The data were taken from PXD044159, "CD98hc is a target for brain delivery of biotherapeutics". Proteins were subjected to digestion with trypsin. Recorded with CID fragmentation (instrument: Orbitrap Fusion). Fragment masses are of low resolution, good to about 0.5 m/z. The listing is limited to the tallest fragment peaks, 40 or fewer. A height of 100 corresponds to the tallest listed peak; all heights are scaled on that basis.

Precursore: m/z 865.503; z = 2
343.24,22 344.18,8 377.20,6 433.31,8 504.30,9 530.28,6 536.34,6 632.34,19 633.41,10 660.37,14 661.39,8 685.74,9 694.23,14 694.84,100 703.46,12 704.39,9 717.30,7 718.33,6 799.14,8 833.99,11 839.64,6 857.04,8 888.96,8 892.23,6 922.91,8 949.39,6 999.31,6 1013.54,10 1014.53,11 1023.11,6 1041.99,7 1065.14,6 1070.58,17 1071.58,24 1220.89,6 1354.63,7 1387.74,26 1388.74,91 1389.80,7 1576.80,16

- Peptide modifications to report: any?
  Yes (a TMT 6/10/11-plex tag on the N-terminus and a TMT 6/10/11-plex tag on K15).

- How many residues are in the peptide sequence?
  15 amino acid residues.

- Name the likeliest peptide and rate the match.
  (tmt)-LPGYGPGGVAGAAGK(tmt) (prob. 99%)

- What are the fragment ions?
  * 694.84 = y14^2
* 1387.74 = y14
* 343.24 = b1
* 632.34 = y5
* 1070.58 = y11
* 660.37 = b4
* 703.46 = y6
* 633.41 = y5 isotope
* 1013.54 = y10
* 504.30 = y3
* 433.31 = y2
* 661.39 = b4 isotope
* 717.30 = b5
* 1354.63 = b14